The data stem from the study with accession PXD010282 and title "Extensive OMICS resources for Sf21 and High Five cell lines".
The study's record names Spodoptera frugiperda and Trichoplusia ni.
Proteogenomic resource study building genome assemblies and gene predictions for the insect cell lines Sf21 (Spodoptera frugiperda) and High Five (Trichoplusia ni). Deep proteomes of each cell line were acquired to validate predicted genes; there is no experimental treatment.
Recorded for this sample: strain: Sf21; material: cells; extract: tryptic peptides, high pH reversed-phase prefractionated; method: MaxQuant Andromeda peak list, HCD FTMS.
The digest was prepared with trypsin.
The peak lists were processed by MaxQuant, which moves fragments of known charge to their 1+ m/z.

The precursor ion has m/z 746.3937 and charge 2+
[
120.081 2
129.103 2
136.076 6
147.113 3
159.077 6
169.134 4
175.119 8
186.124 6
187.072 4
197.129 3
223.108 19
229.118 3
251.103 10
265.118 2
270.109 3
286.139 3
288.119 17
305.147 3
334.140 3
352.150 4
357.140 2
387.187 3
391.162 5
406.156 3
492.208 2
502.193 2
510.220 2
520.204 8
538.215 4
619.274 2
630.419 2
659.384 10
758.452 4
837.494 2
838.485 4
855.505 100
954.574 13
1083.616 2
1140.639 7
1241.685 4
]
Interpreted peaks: [(175.119, "y1+"), (659.384, "y7+"), (758.452, "y8+"), (855.505, "y9+"), (954.574, "y10+"), (1083.616, "y11+"), (1140.639, "y12+"), (1241.685, "y13+"), (251.103, "b2+"), (352.150, "b3+"), (538.215, "b5+"), (837.494, "y9-H2O+"), (838.485, "y9-NH3+"), (334.140, "b3-H2O+"), (391.162, "b4-H2O+"), (520.204, "b5-H2O+"), (619.274, "b6-H2O+"), (223.108, "a2+"), (510.220, "a5+"), (159.077, "int(TG)"), (169.134, "int(VP-CO)"), (187.072, "int(GE)"), (197.129, "int(VP)"), (229.118, "int(EV)"), (265.118, "int(YT)"), (270.109, "int(TGE-H2O)"), (286.139, "int(GEV)"), (288.119, "int(TGE)"), (387.187, "int(TGEV)"), (136.076, "Imm-Y")]
Proposed sequence: SYTGEVPVGGSVLAR
Confidence: very strong, 99%
Elemental formula: C65H106N18O22; Calculated monoisotopic mass: 1490.7729 Da; Precursor error: -0.0 ppm; Explained intensity: 91%; Residues whose order the peaks leave open: S1-Y2, G9-A14